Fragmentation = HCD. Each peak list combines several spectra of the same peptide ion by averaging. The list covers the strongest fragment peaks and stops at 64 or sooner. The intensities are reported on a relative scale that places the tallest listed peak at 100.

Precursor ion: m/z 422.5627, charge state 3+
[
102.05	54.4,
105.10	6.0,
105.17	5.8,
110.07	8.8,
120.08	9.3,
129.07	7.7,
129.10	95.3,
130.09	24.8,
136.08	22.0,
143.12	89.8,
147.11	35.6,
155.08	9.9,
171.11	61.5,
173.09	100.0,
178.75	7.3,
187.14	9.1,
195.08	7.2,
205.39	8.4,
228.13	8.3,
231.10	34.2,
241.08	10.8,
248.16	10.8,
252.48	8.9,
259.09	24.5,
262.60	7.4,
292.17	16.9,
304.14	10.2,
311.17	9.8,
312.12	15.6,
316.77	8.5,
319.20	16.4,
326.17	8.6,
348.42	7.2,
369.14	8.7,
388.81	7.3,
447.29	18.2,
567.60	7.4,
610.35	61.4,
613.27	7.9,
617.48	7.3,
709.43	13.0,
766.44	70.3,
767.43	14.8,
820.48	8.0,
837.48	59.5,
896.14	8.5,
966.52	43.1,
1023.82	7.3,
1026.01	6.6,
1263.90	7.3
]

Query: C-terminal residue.
Residue: lysine (K).

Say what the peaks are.
y1 = 147.11, y2 = 248.16, y3 = 319.20, y4 = 447.29, y5 = 610.35, y7 = 766.44, y8 = 837.48, y9 = 966.52, b2 = 171.11, y1-H2O = 129.10, y1-NH3 = 130.09, a2 = 143.12, int. AG = 129.07, int. AT-H2O = 155.08, int. AT = 173.09, int. AGV = 228.13, int. EE-CO = 231.10, int. EE-H2O = 241.08, int. EE = 259.09, int. YK = 292.17, imm E = 102.05, imm Y = 136.08, y7 isotope = 767.43

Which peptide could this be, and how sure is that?
  VAEEAGVYKATK [99%]